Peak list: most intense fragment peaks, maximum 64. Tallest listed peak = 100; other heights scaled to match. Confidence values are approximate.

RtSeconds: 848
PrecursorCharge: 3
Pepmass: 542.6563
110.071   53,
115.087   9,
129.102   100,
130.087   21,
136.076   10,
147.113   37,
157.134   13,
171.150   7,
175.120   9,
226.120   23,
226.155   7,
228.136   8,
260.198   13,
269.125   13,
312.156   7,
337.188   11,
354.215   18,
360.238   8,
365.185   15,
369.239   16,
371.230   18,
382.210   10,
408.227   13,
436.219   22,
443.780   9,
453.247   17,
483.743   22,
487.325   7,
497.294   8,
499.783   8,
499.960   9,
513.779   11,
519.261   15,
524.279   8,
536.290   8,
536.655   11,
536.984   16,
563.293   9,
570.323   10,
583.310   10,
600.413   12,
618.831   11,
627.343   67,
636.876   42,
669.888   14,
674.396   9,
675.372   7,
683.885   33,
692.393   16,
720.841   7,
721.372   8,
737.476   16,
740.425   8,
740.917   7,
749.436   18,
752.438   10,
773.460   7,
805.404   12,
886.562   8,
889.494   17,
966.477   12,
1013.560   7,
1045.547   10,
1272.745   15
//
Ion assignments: 147.113 y1 +K, 260.198 y2 +L, 487.325 y4 +NI, 600.413 y5 +L, 737.476 y6 +H, 369.239 y6^2, 1272.745 y11, 636.876 y11^2, 749.436 y13^2 +PQ, 499.960 y13^3, 226.155 b2 +KP, 354.215 b3 +Q, 752.438 b7, 889.494 b8 +H, 513.779 b9^2 +H, 570.323 b10^2 +L, 627.343 b11^2 +N, 683.885 b12^2 +I, 740.425 b13^2 +L, 129.102 y1-H2O, 130.087 y1-NH3, 692.393 y12-NH3^2, 740.917 y13-NH3^2, 337.188 b3-NH3, 618.831 b11-NH3^2, 675.372 b12-NH3^2, 536.655 precursor-H2O^3, 536.984 precursor-NH3^3, 226.120 int(PQ), 228.136 int(LN), 110.071 imm(H)
Ranking: {"KPQPTISHHLNILK": 0.99}
PTMs: none
Molecular formula: C74H124N22O19
Calculated mass: 1624.9413 Da
Precursor error: +3.5 ppm
Bond coverage: 10 of 13
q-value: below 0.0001

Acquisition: The study's record names Nitratidesulfovibrio vulgaris str. Hildenborough and Methanococcus maripaludis S2. Digested with trypsin. Instrument: Orbitrap Exploris 480, HCD.